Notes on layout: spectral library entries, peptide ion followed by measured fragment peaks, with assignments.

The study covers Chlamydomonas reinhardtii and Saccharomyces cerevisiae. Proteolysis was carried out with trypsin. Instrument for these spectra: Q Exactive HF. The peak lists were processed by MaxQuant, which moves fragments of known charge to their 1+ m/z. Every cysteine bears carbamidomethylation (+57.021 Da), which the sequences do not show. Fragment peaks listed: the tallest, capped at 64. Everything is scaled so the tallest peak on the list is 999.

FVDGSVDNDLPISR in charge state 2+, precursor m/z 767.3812
118.9987 150
119.0496 254
120.0811 999 immonium F
129.1024 364
130.0866 90
134.9934 250
135.0474 96
136.0758 312
143.1183 128
147.0769 139
147.1131 314
153.0044 113
157.1341 95
171.1136 177
173.1294 106 int(IS-CO)
175.1192 358 y1
178.0536 304
183.0778 83
185.1649 290
186.1246 88
201.0876 99
201.1240 88 int(IS)
204.0994 95
204.1346 86
210.0253 274
213.1604 164
214.1193 169
216.0987 97
219.1494 990 a2
228.1358 111
229.1185 81 int(DL)
246.0904 259
247.1444 321 b2
260.0878 121 int(DGS)
272.1612 82
275.1721 109
300.1519 112
301.1512 936
318.1808 101
341.1452 111
343.1608 403 int(NDL)
359.1718 137
362.1702 93 b3
389.1429 87
414.1986 223
472.2888 830 y4
485.2817 282
585.3723 524 y5
689.3744 259
700.3976 90 y6
776.3983 444
793.4152 268
814.4465 416 y7
847.4432 303
863.4598 124
918.4717 141
929.4687 644 y8
1028.5405 344 y9
1119.5220 87
1172.5887 278 y11
1173.5725 148
1254.6852 219
1269.6024 132 y12-H2O
1287.6180 899 y12
P(correct): 99%

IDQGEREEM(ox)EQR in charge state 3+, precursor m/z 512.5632
110.0716 105
129.1027 437
129.9226 79
130.0875 127
134.9935 184
135.0473 107
136.0624 219
143.1183 914
147.0772 106
147.1135 328
158.0927 150 y1-NH3
161.0923 247
171.1136 395
175.1201 359 y1
178.0550 267
183.1135 328
189.0880 116
201.1244 539 a2
210.0267 383
224.1615 446
229.1192 361 b2
230.1170 90
274.1879 119
286.1491 140 y2-NH3
301.1269 327
301.1879 428
303.1757 614 y2
427.1910 99
495.1896 172
535.2654 123
579.2608 136 y4
583.3120 115
590.2568 328 y9^2+
636.2855 105
637.2875 139
671.3084 136
679.7956 868
704.2748 171
737.3398 194
835.3842 180
852.3846 220
853.3684 268
1243.5673 999 y10-CH4SO
1307.5637 930 y10
1422.5870 814 y11
1452.8748 181
P(correct): 99%

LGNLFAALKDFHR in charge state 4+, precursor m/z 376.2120
109.0648 26
109.1012 29
111.0805 29
113.0604 65
115.0391 44
115.0757 57
115.0866 46 int(AA-CO)
120.0811 999 immonium F
122.0814 78
123.0807 84
123.1174 65
125.0960 64
127.0504 69
129.1024 410
134.9936 36
137.0960 59
139.0756 42
139.1120 50
141.0916 62
143.0824 54 int(AA)
153.0913 49
155.0457 57
155.1069 31
157.0725 57
157.0858 30
157.1346 95
169.0866 50
171.1144 61 b2
172.0723 196 int(GN)
175.1197 293 y1
183.1146 36
191.1202 27 int(FA-CO)
193.1227 45
200.1402 85
205.1225 46
219.1131 78 int(FA)
233.1655 38 int(LF-CO)
240.1348 144
242.1865 73 int(LK)
257.1745 99
259.1330 200
261.1604 25 int(LF)
285.1570 519 b3
290.1496 53 int(FAA)
299.1648 389
312.1797 65 y2
316.1960 55
317.1363 34
323.1854 45
341.1806 70
351.6876 129 y5^2+
370.2440 113 a4
387.2015 112
398.2408 55 b4
408.2298 103 y6^2+
459.2457 393 y3
499.2863 33
500.2791 51
553.2999 31
574.2736 545 y4
702.3677 440 y5
815.4540 153 y6
886.4882 214 y7
957.5280 303 y8
P(correct): 99%